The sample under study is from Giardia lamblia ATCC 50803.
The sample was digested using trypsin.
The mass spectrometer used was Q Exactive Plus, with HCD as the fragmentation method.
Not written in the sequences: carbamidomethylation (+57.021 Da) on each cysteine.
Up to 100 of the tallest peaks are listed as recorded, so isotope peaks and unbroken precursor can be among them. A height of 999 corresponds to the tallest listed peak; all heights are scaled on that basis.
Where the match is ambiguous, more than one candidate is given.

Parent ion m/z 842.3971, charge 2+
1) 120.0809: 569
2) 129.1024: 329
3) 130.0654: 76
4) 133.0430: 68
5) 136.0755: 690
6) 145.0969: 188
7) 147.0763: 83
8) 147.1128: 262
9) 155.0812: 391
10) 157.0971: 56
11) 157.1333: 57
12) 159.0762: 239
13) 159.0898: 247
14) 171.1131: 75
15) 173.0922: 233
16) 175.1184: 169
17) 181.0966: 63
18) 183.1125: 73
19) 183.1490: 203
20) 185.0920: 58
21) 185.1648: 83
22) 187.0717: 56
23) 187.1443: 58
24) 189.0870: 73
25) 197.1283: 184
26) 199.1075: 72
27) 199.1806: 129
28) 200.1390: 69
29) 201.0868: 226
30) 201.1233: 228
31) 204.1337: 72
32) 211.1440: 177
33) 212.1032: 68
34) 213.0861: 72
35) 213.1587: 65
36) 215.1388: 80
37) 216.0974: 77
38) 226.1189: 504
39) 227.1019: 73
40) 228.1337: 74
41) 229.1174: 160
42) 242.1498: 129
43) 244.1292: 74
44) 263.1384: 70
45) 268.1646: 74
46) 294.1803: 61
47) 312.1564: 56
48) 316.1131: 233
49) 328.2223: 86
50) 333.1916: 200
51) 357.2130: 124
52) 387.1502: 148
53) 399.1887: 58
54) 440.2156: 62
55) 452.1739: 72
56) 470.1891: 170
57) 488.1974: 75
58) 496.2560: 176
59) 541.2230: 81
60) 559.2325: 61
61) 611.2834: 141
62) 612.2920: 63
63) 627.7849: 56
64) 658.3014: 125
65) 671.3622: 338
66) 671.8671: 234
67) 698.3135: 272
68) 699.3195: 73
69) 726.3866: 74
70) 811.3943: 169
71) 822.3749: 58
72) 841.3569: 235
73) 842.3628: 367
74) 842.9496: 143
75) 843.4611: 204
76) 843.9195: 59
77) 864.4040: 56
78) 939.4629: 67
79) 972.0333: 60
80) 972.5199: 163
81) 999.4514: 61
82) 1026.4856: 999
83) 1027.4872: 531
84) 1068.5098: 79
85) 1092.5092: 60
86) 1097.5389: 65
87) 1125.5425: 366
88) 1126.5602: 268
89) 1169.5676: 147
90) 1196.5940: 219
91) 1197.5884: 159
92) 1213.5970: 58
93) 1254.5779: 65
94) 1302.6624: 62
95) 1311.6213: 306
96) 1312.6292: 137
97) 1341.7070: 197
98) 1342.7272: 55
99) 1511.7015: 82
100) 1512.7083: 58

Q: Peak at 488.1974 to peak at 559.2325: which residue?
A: Difference 71.0351, in line with alanine (A) (residue mass 71.0371).

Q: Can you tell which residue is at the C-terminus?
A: It is lysine (K).

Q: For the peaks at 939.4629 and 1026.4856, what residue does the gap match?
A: Delta = 87.0227; match: serine (S) (residue mass 87.0320).

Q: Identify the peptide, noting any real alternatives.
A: ATAEDAVSQLSDYWK, probability 99%

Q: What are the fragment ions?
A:
129.10	y1-H2O
136.08	Y immonium
145.10	a2
147.11	y1
155.08	b2-H2O
159.08	internal-DA-CO
159.09	W immonium
171.11	internal-AV
173.09	b2
183.11	internal-LS-H2O
187.07	internal-DA
201.09	internal-AE
201.12	internal-LS
216.10	internal-SQ
226.12	b3-H2O
242.15	internal-QL
244.13	b3
316.11	internal-AED
333.19	y2
387.15	internal-AEDA
470.19	b5-H2O
488.20	b5
496.26	y3
541.22	b6-H2O
559.23	b6
611.28	y4
612.29	y4 M+1
658.30	b7
698.31	y5
699.32	y5 M+1
811.39	y6
939.46	y7
1026.49	y8
1027.49	y8 M+1
1196.59	y10
1197.59	y10 M+1
1311.62	y11
1312.63	y11 M+1
1511.70	y13
1512.71	y13 M+1

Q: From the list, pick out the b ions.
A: b2, b3, b5, b6 and b7.

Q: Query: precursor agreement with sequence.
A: The error is +0.5 ppm, given a calculated m/z of 842.3967.